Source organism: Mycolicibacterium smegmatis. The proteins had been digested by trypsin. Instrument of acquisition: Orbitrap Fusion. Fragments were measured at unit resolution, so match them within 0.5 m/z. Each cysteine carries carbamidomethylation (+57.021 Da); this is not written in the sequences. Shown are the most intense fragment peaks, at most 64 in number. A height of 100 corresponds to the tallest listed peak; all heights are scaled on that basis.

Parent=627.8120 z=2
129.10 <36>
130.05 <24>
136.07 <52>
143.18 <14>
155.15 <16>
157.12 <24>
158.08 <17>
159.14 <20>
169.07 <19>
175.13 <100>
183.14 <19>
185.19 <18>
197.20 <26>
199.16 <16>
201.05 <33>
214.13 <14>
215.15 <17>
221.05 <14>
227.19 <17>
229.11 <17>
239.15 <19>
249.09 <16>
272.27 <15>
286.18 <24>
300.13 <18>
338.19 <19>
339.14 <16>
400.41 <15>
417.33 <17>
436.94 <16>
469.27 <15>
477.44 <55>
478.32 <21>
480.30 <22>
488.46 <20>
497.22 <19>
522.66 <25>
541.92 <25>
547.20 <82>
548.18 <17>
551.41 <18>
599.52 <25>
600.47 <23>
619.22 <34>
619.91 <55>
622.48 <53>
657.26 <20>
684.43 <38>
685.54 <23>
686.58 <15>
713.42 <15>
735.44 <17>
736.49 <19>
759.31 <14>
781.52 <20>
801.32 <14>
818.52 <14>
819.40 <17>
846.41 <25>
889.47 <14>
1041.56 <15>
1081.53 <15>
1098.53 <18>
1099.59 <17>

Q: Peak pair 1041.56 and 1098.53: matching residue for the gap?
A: The peaks are 56.97 apart, matching glycine (G) with residue mass 57.02.

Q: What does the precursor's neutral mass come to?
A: Subtract 1.00728 from the m/z and multiply the result by 2: 1253.609 Da.

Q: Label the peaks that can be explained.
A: 175.13 [y1 +R], 1041.56 [y7], 1098.53 [y8 +G], 214.13 [b2 +RG], 497.22 [b4 +PW], 846.41 [b6 +WY], 157.12 [y1-H2O], 229.11 [y2-NH3], 1081.53 [y8-NH3], 197.20 [b2-NH3], 480.30 [b4-NH3], 129.10 [a1], 619.22 [parent-H2O++], 136.07 [imm. Y], 159.14 [imm. W]

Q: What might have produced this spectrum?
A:
1) RGPWWYYAR (confidence 99%)

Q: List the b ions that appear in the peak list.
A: b2, b4 and b6.